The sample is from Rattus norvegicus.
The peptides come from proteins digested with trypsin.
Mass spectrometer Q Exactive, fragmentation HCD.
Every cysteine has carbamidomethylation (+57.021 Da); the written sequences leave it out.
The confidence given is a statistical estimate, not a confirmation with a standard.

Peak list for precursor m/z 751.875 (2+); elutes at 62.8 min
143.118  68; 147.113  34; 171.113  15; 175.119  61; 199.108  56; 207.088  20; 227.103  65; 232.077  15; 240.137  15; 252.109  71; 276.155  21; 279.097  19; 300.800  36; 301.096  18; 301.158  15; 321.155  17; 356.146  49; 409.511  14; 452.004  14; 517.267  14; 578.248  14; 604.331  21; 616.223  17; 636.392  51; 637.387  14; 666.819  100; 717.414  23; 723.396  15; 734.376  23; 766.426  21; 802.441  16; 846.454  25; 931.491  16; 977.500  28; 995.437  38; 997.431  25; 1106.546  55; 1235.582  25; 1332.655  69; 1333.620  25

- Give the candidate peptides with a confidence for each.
    AVPEEMELAKEEK	very high, 99%

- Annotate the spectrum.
  y1 = 147.113, y2 = 276.155, y5 = 604.331, y6 = 717.414, y7 = 846.454, y8 = 977.500, y9 = 1106.546, y10 = 1235.582, y11²⁺ = 666.819, b2 = 171.113, a2 = 143.118, PEE internal = 356.146

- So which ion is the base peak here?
  The m/z 666.819 peak is y11²⁺, meaning the last 11 residues (PEEMELAKEEK), charge 2+.

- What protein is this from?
  Dihydropyrimidine dehydrogenase [NADP(+)] (Dpyd, O89000), residues 372 to 384.